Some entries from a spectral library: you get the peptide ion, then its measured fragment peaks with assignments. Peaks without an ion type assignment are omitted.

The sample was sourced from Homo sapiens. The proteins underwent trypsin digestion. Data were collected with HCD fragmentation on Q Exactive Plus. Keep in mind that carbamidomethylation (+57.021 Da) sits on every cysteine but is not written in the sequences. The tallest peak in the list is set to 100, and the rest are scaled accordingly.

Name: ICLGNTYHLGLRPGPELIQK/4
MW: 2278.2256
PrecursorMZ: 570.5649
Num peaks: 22
129.102 64 y1-H2O
130.086 37 y1-NH3
133.043 24 immonium C(cam)
136.076 85 immonium Y
147.113 50 y1
246.127 100 a2
257.161 25 y2-H2O
258.144 38 y2-NH3
273.117 10 int GNT
274.122 49 b2
275.171 19 y2
331.144 8 int CLG
604.363 15 y11++
631.683 13 y17+++
660.904 13 y12++
729.434 19 y13++
861.492 8 y15++
881.514 8 y8
889.955 9 b16++
938.507 8 y17-NH3++
947.018 23 y17++
1207.716 8 y11
Confidence in the match: very high, 99%

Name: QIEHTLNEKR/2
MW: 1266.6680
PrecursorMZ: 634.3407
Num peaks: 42
158.093 7 y1-NH3
175.119 78 y1
214.155 62 a2
221.104 15 int HT-H2O
224.140 31 b2-H2O
225.124 9 b2-NH3
239.114 14 int HT
242.151 13 b2
249.098 12 int EH-H2O
267.109 18 int EH
286.188 6 y2-NH3
303.214 79 y2
353.183 23 b3-H2O
371.193 6 b3
432.258 8 y3
440.244 23 y7-H2O++
449.250 25 y7++
490.243 6 b4-H2O
491.227 20 b4-NH3
504.767 14 y8-H2O++
513.772 9 y8++
529.275 8 y4-NH3
546.302 26 y4
591.293 5 b5-H2O
592.277 14 b5-NH3
625.337 76 precursor-H2O++
625.833 100 precursor-NH3++
642.362 4 y5-NH3
659.386 46 y5
705.365 6 b6-NH3
742.427 5 y6-H2O
743.408 9 y6-NH3
760.433 82 y6
818.422 4 b7-H2O
819.402 7 b7-NH3
879.486 6 y7-H2O
880.459 7 y7-NH3
897.492 55 y7
947.463 6 b8-H2O
1008.522 11 y8-H2O
1026.535 69 y8
1075.564 4 b9-H2O
Confidence in the match: very high, 99%

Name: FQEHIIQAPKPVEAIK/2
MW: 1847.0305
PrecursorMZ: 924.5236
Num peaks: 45
120.081 20 immonium F
129.103 25 y1-H2O
130.087 15 y1-NH3
147.113 29 y1
169.134 18 int PV-CO
185.129 8 int AI
197.129 14 int PV
223.156 15 int HI-CO
226.155 24 int PK
249.098 9 int EH-H2O
251.151 19 int HI
260.197 12 y2
267.109 30 int EH
276.135 23 b2
326.172 18 int PVE
331.234 21 y3
380.193 21 int EHI
397.209 38 int PVEA
405.179 13 b3
460.277 21 y4
510.295 15 int PVEAI
514.242 29 a4
542.237 97 b4
551.320 10 int PKPVE
622.356 29 int PKPVEA
627.326 59 a5
655.321 100 b5
722.438 24 y13++
740.413 7 a6
768.404 52 b6
786.961 13 y14++
794.927 11 b14++
851.475 10 b15++
881.547 71 y8
896.463 39 b7
916.014 9 precursor-NH3++
952.584 46 y9
967.500 64 b8
1062.633 12 y10-H2O
1063.620 31 y10-NH3
1080.643 20 y10
1192.650 8 b10
1193.728 82 y11
1306.811 30 y12
1443.881 9 y13
Confidence in the match: very high, 99%

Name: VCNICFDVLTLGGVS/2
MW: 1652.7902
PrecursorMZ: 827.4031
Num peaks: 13
120.081 100 immonium F
187.108 17 y2-H2O
205.119 32 y2
260.107 85 b2
319.162 16 y4
374.150 65 b3
459.240 26 a4
487.235 46 b4
647.262 20 b5
909.356 56 b7
991.398 20 b8-NH3
1008.427 45 b8
1204.551 22 b10-H2O
Confidence in the match: very high, 99%